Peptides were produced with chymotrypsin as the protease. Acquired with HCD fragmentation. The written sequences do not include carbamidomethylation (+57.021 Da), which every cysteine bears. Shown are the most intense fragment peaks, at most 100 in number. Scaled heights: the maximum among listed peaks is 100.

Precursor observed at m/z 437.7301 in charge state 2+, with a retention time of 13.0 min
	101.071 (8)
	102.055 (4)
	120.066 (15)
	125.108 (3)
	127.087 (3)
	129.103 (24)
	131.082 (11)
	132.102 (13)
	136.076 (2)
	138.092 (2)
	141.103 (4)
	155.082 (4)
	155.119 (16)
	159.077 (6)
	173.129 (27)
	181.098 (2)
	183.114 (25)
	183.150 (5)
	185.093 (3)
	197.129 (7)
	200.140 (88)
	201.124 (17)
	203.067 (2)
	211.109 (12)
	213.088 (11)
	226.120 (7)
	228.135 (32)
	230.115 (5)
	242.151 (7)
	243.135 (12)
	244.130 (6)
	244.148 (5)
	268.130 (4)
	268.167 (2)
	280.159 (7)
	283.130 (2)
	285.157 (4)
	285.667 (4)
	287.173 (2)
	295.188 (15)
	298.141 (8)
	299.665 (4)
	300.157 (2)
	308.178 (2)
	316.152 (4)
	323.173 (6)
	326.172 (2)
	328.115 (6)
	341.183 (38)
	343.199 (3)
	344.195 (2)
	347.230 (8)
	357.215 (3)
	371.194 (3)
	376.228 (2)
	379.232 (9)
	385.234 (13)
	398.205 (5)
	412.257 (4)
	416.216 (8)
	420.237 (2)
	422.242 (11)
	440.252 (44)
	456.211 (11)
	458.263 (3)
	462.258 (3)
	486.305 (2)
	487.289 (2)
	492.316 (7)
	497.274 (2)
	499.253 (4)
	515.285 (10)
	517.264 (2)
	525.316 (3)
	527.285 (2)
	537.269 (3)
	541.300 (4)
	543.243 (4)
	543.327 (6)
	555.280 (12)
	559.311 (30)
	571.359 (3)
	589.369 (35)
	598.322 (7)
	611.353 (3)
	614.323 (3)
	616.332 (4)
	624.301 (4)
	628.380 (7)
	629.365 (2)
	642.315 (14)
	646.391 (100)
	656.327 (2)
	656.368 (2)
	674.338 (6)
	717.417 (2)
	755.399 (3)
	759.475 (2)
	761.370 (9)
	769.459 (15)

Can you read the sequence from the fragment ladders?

The precursor's neutral mass is 873.446 Da, given m/z 437.7301 and charge 2+.

The y series is read from the C-terminus and starts from water plus a proton (19.018):
y1 120.066: +101.048 = T
y3 347.230: +227.164 = a gap that may be K + V (this step gives no order)
y4 462.258: +115.028 = D
y5 559.311: +97.053 = P
y6 674.338: +115.027 = D
y7 761.370: +87.032 = S
From the end of the y ladder to the whole peptide (MH+): 113.08 = L/I

b series from the N-terminal end, starting value H+ (1.007):
b2 201.124: +200.117 = a gap that may be L/I + S, or T + V (this step gives no order)
b3 316.152: +115.028 = D
b 656.327: +340.175 = an open gap
b 755.399: +99.072 = V
MH+ minus water minus the last b ion: 101.04 = T

From b 656.327, y 347.230 and the neutral mass: 128.10 = K

The assignment is LSDPDKVT, and calculation gives its mass as 873.444 Da. The ladders do not distinguish L from I.

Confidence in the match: 99%
Fragment assignments:
* 102.055 = y1-18
* 120.066 = y1
* 173.129 = a2
* 183.114 = b2-18
* 201.124 = b2
* 280.159 = y5^2
* 298.141 = b3-18
* 316.152 = b3
* 347.230 = y3
* 462.258 = y4
* 541.300 = y5-18
* 559.311 = y5
* 656.327 = b6
* 674.338 = y6
* 755.399 = b7
* 761.370 = y7